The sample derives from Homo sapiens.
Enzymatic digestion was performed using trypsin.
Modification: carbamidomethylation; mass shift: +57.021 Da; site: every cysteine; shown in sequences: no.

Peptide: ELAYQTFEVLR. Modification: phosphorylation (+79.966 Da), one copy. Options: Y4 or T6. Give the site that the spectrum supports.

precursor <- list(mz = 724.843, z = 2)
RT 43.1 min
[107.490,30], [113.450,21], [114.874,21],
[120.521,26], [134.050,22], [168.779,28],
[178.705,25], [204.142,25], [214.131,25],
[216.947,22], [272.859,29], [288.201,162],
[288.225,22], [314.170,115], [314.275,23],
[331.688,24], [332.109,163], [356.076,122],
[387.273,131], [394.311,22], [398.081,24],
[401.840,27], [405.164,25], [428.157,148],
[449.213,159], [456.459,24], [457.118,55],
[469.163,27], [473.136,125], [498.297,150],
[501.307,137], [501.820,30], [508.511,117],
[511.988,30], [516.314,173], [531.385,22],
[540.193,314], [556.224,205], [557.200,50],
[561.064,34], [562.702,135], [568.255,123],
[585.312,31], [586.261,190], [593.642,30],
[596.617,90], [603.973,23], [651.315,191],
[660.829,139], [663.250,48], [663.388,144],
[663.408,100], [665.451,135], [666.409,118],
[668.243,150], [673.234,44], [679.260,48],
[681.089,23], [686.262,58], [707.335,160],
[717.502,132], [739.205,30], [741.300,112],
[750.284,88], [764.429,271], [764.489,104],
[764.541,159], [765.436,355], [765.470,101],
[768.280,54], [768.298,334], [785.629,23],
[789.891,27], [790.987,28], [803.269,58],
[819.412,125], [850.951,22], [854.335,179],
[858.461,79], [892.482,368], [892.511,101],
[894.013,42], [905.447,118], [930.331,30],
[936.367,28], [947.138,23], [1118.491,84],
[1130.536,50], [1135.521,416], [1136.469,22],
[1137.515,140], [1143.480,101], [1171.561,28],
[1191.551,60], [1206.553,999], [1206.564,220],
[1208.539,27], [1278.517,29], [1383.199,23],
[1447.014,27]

The location is Y4: ELAY[Phospho]QTFEVLR. On the basis of b4 at 557.200, y6 at 764.429 and y7 at 892.482, the site that fits is Y4, not T6.

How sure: near certain, 99%
Peak annotations: 288.201 y2 | 314.170 b3 | 387.273 y3 | 428.157 internal LAY[Phospho] | 498.297 y4-H2O | 516.314 y4 | 557.200 b4 | 568.255 y8^2+ | 651.315 y10-H2O^2+ | 663.388 y5 | 668.243 b5-NH3 | 764.429 y6 | 768.298 b6-H2O | 892.482 y7 | 1118.491 y8-NH3 | 1135.521 y8 | 1143.480 b9-H2O | 1206.553 y9